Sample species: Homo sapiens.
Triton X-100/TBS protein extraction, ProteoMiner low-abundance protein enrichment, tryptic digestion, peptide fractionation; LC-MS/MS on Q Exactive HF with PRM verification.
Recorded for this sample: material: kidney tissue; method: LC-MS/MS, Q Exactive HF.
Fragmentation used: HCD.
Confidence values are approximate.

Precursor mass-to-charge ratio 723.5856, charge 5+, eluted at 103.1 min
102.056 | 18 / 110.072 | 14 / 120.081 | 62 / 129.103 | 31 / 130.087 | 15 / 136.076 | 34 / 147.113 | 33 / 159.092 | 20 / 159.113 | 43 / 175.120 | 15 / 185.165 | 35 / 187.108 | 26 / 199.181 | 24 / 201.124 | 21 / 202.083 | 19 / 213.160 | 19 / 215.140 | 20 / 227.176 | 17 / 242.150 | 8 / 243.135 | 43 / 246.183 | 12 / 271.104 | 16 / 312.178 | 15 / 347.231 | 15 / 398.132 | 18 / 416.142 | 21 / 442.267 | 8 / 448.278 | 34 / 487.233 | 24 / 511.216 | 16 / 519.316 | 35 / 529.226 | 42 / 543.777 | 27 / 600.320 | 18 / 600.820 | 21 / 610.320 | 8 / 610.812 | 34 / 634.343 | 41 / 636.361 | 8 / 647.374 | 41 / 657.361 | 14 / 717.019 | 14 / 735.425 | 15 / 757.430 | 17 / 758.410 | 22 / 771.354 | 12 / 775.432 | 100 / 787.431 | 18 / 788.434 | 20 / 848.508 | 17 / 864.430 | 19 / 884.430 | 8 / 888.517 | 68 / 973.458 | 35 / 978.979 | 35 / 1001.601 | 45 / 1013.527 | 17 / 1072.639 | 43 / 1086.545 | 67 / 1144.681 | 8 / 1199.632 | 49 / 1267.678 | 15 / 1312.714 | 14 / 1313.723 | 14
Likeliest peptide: SVSQAQKDELILEGNDIELVSNSAALIQQATTVK via the M+1 peak
Assignment confidence: fairly high
Not ruled out: none found
Modified residues: none
Elemental formula: C154H262N42O57
Calculated monoisotopic mass: 3611.8894 Da
Intensity explained: 67%
Protein match: Large ribosomal subunit protein uL6 (RPL9, P32969)
Taxon: Homo sapiens
Observed mass: 3612.892 Da (M+1 peak)
Order not fixed by the main ion series: S1-V2, S3-E9, E13-D16, I17-A24
Peak annotations:
102.056 | 18 <imm E> / 110.072 | 14 <unassigned> / 120.081 | 62 <unassigned> / 129.103 | 31 <y1-H2O> / 130.087 | 15 <y1-NH3> / 136.076 | 34 <unassigned> / 147.113 | 33 <y1> / 159.092 | 20 <unassigned> / 159.113 | 43 <a2> / 175.120 | 15 <unassigned> / 185.165 | 35 <internal-LV-CO> / 187.108 | 26 <b2> / 199.181 | 24 <internal-LI-CO> / 201.124 | 21 <internal-TV> / 202.083 | 19 <internal-SN> / 213.160 | 19 <internal-LV> / 215.140 | 20 <internal-EL-CO> / 227.176 | 17 <internal-LI> / 242.150 | 8 <internal-IQ> / 243.135 | 43 <internal-EL> / 246.183 | 12 <y2> / 271.104 | 16 <unassigned> / 312.178 | 15 <unassigned> / 347.231 | 15 <y3> / 398.132 | 18 <unassigned> / 416.142 | 21 <internal-EGND> / 442.267 | 8 <unassigned> / 448.278 | 34 <y4> / 487.233 | 24 <b9++> / 511.216 | 16 <unassigned> / 519.316 | 35 <y5> / 529.226 | 42 <unassigned> / 543.777 | 27 <b10++> / 600.320 | 18 <b11++> / 600.820 | 21 <b11++ iso1> / 610.320 | 8 <unassigned> / 610.812 | 34 <unassigned> / 634.343 | 41 <unassigned> / 636.361 | 8 <unassigned> / 647.374 | 41 <y6> / 657.361 | 14 <unassigned> / 717.019 | 14 <unassigned> / 735.425 | 15 <unassigned> / 757.430 | 17 <y7-H2O> / 758.410 | 22 <y7-NH3> / 771.354 | 12 <unassigned> / 775.432 | 100 <y7> / 787.431 | 18 <unassigned> / 788.434 | 20 <unassigned> / 848.508 | 17 <unassigned> / 864.430 | 19 <b16++> / 884.430 | 8 <unassigned> / 888.517 | 68 <y8> / 973.458 | 35 <b9> / 978.979 | 35 <unassigned> / 1001.601 | 45 <y9> / 1013.527 | 17 <unassigned> / 1072.639 | 43 <y10> / 1086.545 | 67 <b10> / 1144.681 | 8 <unassigned> / 1199.632 | 49 <b11> / 1267.678 | 15 <unassigned> / 1312.714 | 14 <b12> / 1313.723 | 14 <b12 iso1>